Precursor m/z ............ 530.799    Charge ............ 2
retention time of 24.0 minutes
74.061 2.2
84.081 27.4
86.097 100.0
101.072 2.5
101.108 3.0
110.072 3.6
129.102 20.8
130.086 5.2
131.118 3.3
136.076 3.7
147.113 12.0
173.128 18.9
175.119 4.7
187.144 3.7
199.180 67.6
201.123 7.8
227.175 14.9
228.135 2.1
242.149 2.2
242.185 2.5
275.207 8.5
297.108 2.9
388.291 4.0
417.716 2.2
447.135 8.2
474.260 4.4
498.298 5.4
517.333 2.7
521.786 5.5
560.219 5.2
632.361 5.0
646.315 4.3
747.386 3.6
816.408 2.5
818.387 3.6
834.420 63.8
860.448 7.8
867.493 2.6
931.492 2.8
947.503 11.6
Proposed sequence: IISDDEIKK
Confidence: 99%
Elemental formula: C46H81N11O17
Calculated monoisotopic mass: 1059.5812 Da
Matched intensity: 85%
Bonds covered: 8 of 8
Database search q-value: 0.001
Fragment ions: {"84.08": "imm(K-NH3)", "86.10": "imm(L/I)", "101.11": "imm(K)", "129.10": "y1-H2O+", "130.09": "y1-NH3+", "147.11": "y1+", "173.13": "internal IS-CO", "199.18": "a2+", "201.12": "internal IS", "227.18": "b2+", "242.19": "internal IK", "275.21": "y2+", "388.29": "y3+", "417.72": "y7++", "447.14": "internal SDDE", "474.26": "y8++", "517.33": "y4+", "632.36": "y5+", "747.39": "y6+", "816.41": "y7-H2O+", "834.42": "y7+", "947.50": "y8+"}

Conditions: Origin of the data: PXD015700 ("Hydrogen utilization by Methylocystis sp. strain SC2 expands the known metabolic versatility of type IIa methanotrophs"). Organism of origin: Methylocystis hydrogenophila. Conditions of this sample: strain: SC2; material: cells. Cleaved with trypsin. What were the spectra measured on? Q Exactive.